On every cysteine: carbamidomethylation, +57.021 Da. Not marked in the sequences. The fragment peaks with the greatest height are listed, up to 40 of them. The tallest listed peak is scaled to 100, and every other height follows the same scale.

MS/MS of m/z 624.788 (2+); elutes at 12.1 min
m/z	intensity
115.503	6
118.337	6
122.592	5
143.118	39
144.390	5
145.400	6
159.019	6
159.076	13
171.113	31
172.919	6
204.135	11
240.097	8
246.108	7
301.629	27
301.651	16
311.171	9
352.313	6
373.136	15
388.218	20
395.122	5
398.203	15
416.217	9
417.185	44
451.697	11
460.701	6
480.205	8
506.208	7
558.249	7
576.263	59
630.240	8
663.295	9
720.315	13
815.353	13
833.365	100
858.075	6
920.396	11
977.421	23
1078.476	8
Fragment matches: 204.14 -> y2 +GK | 576.26 -> y6 | 663.30 -> y7 +S | 720.32 -> y8 +G | 833.37 -> y9 +P[+15.9949] | 417.19 -> y9 2+ | 920.40 -> y10 +S | 460.70 -> y10 2+ | 977.42 -> y11 +G | 171.11 -> b2 +GL | 416.22 -> b5 +TGS | 558.25 -> y6-H2O | 815.35 -> y9-H2O | 451.70 -> y10-H2O 2+ | 480.21 -> y11-H2O 2+ | 311.17 -> b4-H2O | 398.20 -> b5-H2O | 143.12 -> a2 | 388.22 -> a5 | 159.08 -> internal-TG | 246.11 -> internal-TGS | 373.14 -> internal-P[+15.9949]GSD
Proposed peptide: GLTGSP[+15.9949]GSP[+15.9949]GSDGK (leaning)
Neutral mass: 1247.561 Da

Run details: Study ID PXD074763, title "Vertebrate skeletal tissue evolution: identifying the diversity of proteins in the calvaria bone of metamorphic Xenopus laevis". Sample from Xenopus laevis. Sample details: material: calvaria bone (frontoparietal); time: stage NF60 (metamorphic tadpole). Digestion was done with trypsin. Spectra from Q Exactive HF-X, fragmentation method HCD.